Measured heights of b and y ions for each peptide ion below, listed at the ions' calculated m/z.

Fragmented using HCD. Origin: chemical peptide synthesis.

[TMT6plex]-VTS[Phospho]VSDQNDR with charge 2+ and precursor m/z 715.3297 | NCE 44
175.119	100	y1
290.146	9	y2
329.239	44	b1
404.189	7	y3
430.286	11	b2
532.247	56	y4
647.274	3	y5
734.306	7	y6
833.375	5	y7

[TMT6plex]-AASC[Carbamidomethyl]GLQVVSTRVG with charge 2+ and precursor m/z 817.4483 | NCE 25
175.108	2	y2
301.207	70	b1
331.209	9	y3
372.244	50	b2
432.257	12	y4
459.276	16	b3
519.289	45	y5
618.357	28	y6
619.307	17	b4
676.329	14	b5
717.425	22	y7
730.398	100	b12++
779.932	66	b13++
789.413	42	b6
845.484	22	y8
917.471	42	b7
958.568	6	y9
1015.589	21	y10
1016.540	49	b8
1115.608	49	b9
1175.620	17	y11
1262.652	32	y12
1303.688	5	b11
1333.689	37	y13

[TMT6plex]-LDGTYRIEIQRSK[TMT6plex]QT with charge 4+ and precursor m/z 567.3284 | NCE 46
120.066	11	y1
248.124	5	y2
343.254	39	b1
424.761	3	y5++
458.281	100	b2
468.261	44	b6++
488.790	7	y6++
515.303	47	b3
524.803	9	b7++
525.633	2	b11+++
545.333	29	y7++
550.988	3	y11+++
554.644	3	b12+++
589.324	77	b8++
603.678	22	y13+++
605.382	10	y3
609.854	25	y8++
616.350	57	b4
642.020	3	y14+++
645.866	13	b9++
666.396	24	y9++
692.414	18	y4
709.896	7	b10++
744.446	2	y10++
779.414	15	b5
787.946	2	b11++
831.462	11	b12++
935.515	2	b6
962.526	3	y14++
1177.641	3	b8

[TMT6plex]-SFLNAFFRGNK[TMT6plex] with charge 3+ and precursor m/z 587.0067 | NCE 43
317.202	63	b1
352.224	8	y4++
376.276	44	y1
425.758	7	y5++
464.271	82	b2
490.319	19	y2
499.293	4	y6++
534.811	8	y7++
547.340	100	y3
577.355	56	b3
591.833	10	y8++
606.840	13	b8++
635.351	3	b9++
648.375	14	y9++
691.398	89	b4
703.441	3	y4
721.909	19	y10++
762.435	68	b5
850.510	3	y5
909.503	21	b6
997.578	3	y6
1056.572	6	b7
1068.615	3	y7
1182.658	6	y8
1295.742	3	y9

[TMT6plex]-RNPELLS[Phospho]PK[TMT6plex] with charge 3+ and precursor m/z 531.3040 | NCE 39
193.639	7	b1++
237.168	17	y2++
250.661	22	b2++
299.187	4	b3++
363.708	85	b4++
376.276	38	y1
386.271	7	b1
420.250	37	b5++
473.328	100	y2
476.793	21	b6++
500.314	6	b2
640.327	1	y3
726.410	13	b4
839.494	10	b5
952.578	3	b6

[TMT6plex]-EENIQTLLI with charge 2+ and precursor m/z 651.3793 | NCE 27
132.102	3	y1
245.186	71	y2
358.270	6	y3
602.298	26	b3
715.382	62	b4
843.441	50	b5
944.489	82	b6
1057.573	100	b7
1170.657	9	b8

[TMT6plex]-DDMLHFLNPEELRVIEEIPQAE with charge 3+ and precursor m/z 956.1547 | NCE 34
148.060	18	y1
219.098	15	y2
345.197	12	b1
347.156	10	y3
421.207	92	b5++
444.209	100	y4
460.224	42	b2
494.742	43	b6++
551.284	13	b7++
557.293	3	y5
591.265	29	b3
608.305	27	b8++
656.831	1	b9++
704.349	71	b4
721.353	2	b10++
785.874	3	b11++
841.408	28	b5
842.416	11	b12++
920.467	7	b13++
970.001	5	b14++
988.476	11	b6
1026.543	7	b15++
1027.531	2	y9
1091.064	20	b16++
1101.560	9	b7
1155.586	90	b17++
1204.120	2	y20++
1212.128	21	b18++
1215.603	10	b8
1296.716	2	y11
1324.683	3	b20++
1570.741	1	b11
1651.854	5	y14
1765.897	1	y15